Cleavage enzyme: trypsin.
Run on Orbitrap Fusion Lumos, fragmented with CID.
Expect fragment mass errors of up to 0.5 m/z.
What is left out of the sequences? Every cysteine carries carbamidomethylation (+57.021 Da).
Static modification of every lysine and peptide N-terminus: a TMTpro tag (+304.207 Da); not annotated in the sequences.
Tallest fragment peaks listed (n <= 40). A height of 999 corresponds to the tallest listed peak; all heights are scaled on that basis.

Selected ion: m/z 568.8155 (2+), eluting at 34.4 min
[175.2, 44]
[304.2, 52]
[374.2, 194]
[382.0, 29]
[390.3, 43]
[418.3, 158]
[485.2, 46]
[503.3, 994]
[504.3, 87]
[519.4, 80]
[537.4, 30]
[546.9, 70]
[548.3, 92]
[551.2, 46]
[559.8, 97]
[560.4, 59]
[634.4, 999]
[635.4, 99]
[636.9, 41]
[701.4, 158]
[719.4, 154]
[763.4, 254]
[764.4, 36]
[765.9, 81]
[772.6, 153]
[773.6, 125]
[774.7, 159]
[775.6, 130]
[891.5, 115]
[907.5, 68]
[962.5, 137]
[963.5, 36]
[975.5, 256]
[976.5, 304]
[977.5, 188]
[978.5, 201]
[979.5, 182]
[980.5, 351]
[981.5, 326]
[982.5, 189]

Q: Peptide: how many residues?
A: A total of 7 residues.

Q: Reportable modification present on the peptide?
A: No, there is none to report.

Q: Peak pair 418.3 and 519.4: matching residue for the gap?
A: Observed difference: 101.1. Matching residue: threonine (T). Residue mass: 101.0.

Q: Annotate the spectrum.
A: 175.2 = y1 +R, 374.2 = y3 +QA, 503.3 = y4 +E, 719.4 = y6 +TD, 418.3 = b1 +L, 519.4 = b2 +T, 634.4 = b3 +D, 763.4 = b4 +E, 891.5 = b5 +Q, 962.5 = b6 +A, 485.2 = y4-H2O, 701.4 = y6-H2O, 390.3 = a1, 559.8 = prec-H2O²⁺, 504.3 = y4 13C, 635.4 = b3 13C, 764.4 = b4 13C, 963.5 = b6 13C

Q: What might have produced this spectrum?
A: LTDEQAR
Confidence in the match: 0.99
Alternatives: none close